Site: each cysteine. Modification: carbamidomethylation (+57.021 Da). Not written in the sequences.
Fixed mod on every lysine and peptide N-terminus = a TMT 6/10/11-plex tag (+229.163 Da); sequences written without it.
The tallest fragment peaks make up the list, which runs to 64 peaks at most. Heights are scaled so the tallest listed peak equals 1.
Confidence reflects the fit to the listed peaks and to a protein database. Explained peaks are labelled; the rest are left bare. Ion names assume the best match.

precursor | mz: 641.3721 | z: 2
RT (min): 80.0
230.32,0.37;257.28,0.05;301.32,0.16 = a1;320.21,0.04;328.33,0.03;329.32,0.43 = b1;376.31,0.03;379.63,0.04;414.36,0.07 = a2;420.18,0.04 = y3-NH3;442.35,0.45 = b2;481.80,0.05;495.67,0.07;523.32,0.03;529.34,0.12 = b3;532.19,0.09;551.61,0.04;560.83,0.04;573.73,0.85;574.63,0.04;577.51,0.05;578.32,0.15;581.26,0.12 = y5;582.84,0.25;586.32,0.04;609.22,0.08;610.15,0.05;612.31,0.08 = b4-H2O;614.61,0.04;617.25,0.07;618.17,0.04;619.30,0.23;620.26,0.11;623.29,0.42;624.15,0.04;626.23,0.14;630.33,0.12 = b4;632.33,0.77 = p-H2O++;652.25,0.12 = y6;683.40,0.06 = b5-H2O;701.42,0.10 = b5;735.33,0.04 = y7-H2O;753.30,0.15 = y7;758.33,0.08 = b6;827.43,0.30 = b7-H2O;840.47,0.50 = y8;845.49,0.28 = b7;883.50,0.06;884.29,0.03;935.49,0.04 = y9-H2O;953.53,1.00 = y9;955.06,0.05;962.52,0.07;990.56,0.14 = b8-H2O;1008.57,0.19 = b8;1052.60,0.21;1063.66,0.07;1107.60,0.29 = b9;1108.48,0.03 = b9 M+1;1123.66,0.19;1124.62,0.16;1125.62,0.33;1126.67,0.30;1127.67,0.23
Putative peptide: VLSTAGSYVR (confidence 99%)
Mods: only the fixed ones
Molecular formula: C54[13C]4H97N14[15N]O17
Monoisotopic mass: 1280.7291 Da
Error: +0.4 ppm
Explained intensity: 52%
Protein: AP-1 complex subunit gamma (PAPYR_5154, A0ABQ8UI29)
Location: 466-475
Organism: Paratrimastix pyriformis
Neutral mass: 1280.730 Da
Stretches of unproven order: none

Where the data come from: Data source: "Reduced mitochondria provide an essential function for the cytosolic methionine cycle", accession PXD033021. Organism(s): Paratrimastix pyriformis. Sample details: material: cells; tmt channels: differential centrifugation subcellular fractions (LOPIT). The peptides result from digestion with trypsin. The instrument in this experiment was Orbitrap Fusion; ions were fragmented by CID. Low-resolution MS/MS; allow 0.5 m/z on fragment masses.